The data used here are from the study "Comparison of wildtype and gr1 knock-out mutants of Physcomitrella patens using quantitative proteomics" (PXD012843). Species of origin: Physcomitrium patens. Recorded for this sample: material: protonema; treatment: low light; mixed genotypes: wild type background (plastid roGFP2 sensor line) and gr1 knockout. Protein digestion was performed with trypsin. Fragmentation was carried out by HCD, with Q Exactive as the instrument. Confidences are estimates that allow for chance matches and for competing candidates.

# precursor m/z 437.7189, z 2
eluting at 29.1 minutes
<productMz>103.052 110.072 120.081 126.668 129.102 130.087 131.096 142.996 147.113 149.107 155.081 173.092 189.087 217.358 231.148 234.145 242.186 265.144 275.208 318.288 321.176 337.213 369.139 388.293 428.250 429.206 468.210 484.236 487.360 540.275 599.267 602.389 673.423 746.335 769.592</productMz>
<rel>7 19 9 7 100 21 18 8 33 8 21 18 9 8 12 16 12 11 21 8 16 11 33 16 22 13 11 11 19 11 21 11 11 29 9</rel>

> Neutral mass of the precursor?
The m/z less the proton mass (1.00728), all multiplied by 2, is 873.423 Da.

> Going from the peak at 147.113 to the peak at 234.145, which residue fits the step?
Observed difference: 87.032. Matching residue: serine (S). Residue mass: 87.032.

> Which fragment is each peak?
y(1) +K: 147.113
y(2) +S: 234.145
y(3) +S: 321.176
y(4) +Y: 484.236
y(5) +D: 599.267
y(6) +F: 746.335
y(1)-H2O: 129.102
y(1)-NH3: 130.087
precursor-NH3^2+: 429.206
imm. F: 120.081

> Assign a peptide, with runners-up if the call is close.
KFDYSSK
How sure: almost certain
Other contenders: none in contention

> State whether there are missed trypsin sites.
Yes, 1; the enzyme did not cut after K1.